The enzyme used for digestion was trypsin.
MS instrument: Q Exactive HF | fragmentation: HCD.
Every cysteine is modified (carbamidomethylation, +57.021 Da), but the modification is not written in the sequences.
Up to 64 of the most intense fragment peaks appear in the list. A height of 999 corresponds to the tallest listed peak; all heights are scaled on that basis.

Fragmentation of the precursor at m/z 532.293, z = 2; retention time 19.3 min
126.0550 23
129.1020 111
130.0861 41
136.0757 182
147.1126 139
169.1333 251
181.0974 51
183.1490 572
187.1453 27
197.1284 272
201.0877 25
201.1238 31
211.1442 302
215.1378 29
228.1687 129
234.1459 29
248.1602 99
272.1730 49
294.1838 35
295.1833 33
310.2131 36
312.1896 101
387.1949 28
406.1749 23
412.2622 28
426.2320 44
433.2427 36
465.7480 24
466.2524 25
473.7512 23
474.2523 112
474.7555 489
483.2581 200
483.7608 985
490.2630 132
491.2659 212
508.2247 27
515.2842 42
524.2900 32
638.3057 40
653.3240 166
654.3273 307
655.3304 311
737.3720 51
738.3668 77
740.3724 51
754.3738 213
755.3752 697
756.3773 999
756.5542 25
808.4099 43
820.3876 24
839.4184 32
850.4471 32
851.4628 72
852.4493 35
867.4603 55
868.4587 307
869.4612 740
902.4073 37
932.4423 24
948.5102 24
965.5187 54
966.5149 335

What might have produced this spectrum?
VPLTYGGQTK
Match probability: 99%

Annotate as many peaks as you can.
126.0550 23 unknown
129.1020 111 y1-H2O
130.0861 41 y1-NH3
136.0757 182 immonium Y
147.1126 139 y1
169.1333 251 a2
181.0974 51 unknown
183.1490 572 unknown
187.1453 27 unknown
197.1284 272 b2
201.0877 25 unknown
201.1238 31 unknown
211.1442 302 unknown
215.1378 29 unknown
228.1687 129 unknown
234.1459 29 unknown
248.1602 99 y2
272.1730 49 unknown
294.1838 35 unknown
295.1833 33 unknown
310.2131 36 b3
312.1896 101 unknown
387.1949 28 unknown
406.1749 23 unknown
412.2622 28 unknown
426.2320 44 unknown
433.2427 36 y4
465.7480 24 unknown
466.2524 25 unknown
473.7512 23 y9-H2O(2+)
474.2523 112 y9-NH3(2+)
474.7555 489 unknown
483.2581 200 unknown
483.7608 985 unknown
490.2630 132 y5
491.2659 212 unknown
508.2247 27 unknown
515.2842 42 unknown
524.2900 32 unknown
638.3057 40 unknown
653.3240 166 y6
654.3273 307 unknown
655.3304 311 unknown
737.3720 51 unknown
738.3668 77 unknown
740.3724 51 unknown
754.3738 213 y7
755.3752 697 unknown
756.3773 999 unknown
756.5542 25 unknown
808.4099 43 unknown
820.3876 24 unknown
839.4184 32 unknown
850.4471 32 unknown
851.4628 72 unknown
852.4493 35 unknown
867.4603 55 y8
868.4587 307 unknown
869.4612 740 unknown
902.4073 37 unknown
932.4423 24 unknown
948.5102 24 unknown
965.5187 54 unknown
966.5149 335 unknown

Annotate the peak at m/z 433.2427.
What appears at m/z 433.2427 is y4, namely the last 4 residues (GQTK), charge 1+.

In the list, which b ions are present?
b2 and b3.